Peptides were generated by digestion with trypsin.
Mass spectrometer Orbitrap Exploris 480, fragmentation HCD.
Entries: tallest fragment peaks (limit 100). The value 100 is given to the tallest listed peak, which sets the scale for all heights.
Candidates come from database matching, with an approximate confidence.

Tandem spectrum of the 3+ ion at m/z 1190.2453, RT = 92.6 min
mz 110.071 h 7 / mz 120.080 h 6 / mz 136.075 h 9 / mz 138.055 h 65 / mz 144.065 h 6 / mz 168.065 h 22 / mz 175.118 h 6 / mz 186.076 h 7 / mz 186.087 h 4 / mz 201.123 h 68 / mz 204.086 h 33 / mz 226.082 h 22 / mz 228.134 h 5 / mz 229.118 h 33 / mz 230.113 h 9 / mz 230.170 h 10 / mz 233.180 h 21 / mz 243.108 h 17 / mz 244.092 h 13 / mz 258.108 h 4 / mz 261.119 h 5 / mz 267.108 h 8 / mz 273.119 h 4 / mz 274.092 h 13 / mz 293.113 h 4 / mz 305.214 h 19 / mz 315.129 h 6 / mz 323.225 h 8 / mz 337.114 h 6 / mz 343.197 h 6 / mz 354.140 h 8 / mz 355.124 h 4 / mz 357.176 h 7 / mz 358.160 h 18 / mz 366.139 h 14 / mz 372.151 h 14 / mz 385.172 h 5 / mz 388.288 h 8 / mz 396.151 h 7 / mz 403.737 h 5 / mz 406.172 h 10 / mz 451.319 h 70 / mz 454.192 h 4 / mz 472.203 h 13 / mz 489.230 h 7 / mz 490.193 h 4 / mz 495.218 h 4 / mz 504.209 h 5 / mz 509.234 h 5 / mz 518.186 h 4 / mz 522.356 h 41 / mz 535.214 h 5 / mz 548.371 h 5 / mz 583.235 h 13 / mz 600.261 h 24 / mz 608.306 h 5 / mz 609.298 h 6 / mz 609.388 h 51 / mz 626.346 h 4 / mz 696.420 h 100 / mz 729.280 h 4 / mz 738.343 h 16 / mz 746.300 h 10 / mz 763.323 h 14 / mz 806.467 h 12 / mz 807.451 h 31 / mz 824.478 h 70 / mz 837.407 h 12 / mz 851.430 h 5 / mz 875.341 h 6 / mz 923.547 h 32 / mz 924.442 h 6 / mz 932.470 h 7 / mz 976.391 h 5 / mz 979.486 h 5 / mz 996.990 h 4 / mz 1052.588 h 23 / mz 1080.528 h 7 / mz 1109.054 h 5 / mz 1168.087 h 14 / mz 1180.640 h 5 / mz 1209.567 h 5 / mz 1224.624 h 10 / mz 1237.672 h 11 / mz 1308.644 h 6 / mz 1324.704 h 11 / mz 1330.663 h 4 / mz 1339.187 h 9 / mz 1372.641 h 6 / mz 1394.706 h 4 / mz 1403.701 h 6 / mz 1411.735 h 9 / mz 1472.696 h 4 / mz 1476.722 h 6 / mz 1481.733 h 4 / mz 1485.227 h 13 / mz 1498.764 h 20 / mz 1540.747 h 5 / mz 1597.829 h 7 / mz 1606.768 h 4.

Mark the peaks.
  451.319 y(1)+
  522.356 y(2)+
  609.388 y(3)+
  696.420 y(4)+
  824.478 y(5)+
  923.547 y(6)+
  1052.588 y(7)+
  1180.640 y(8)+
  1237.672 y(9)+
  1324.704 y(10)+
  1411.735 y(11)+
  1498.764 y(12)+
  1597.829 y(13)+
  932.470 y(15)++
  996.990 y(16)++
  1168.087 y(19)++
  1224.624 y(20)++
  1339.187 y(22)++
  1403.701 y(23)++
  1485.227 y(24)++
  229.118 b(2)+
  358.160 b(3)+
  472.203 b(4)+
  600.261 b(5)+
  763.323 b(6)+
  806.467 y(5)-H2O+
  807.451 y(5)-NH3+
  403.737 y(5)-H2O++
  1394.706 y(11)-NH3+
  1481.733 y(12)-NH3+
  1109.054 y(18)-NH3++
  1330.663 y(22)-NH3++
  1476.722 y(24)-NH3++
  1540.747 y(25)-NH3++
  454.192 b(4)-H2O+
  583.235 b(5)-NH3+
  746.300 b(6)-NH3+
  875.341 b(7)-NH3+
  976.391 b(8)-NH3+
  201.123 a(2)+
  186.087 internal-GQ
  226.082 internal-EN-H2O
  228.134 internal-VQ
  230.113 internal-TQ
  243.108 internal-NQ
  244.092 internal-EN
  258.108 internal-QE
  267.108 internal-EH
  273.119 internal-SGQ
  293.113 internal-YE
  315.129 internal-GQE
  343.197 internal-TQI
  354.140 internal-ENQ-H2O
  357.176 internal-IEN
  372.151 internal-ENQ
  396.151 internal-EHE
  406.172 internal-NQY
  495.218 internal-EHEV
  509.234 internal-IEHE
  535.214 internal-ENQY
  110.071 immonium H
  136.075 immonium Y
  305.214 whole tag

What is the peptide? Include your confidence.
DIENQYETQITQIEHEVSSSGQEVQSSAK[+304.2071]
P(correct): 99%
Could also be: none

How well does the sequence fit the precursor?
The calculated m/z is 1190.2452, so the error is +0.1 ppm.

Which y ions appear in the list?
y1, y2, y3, y4, y5, y6, y7, y8, y9, y10, y11, y12, y13, y15, y16, y19, y20, y22, y23 and y24.

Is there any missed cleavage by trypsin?
It has none.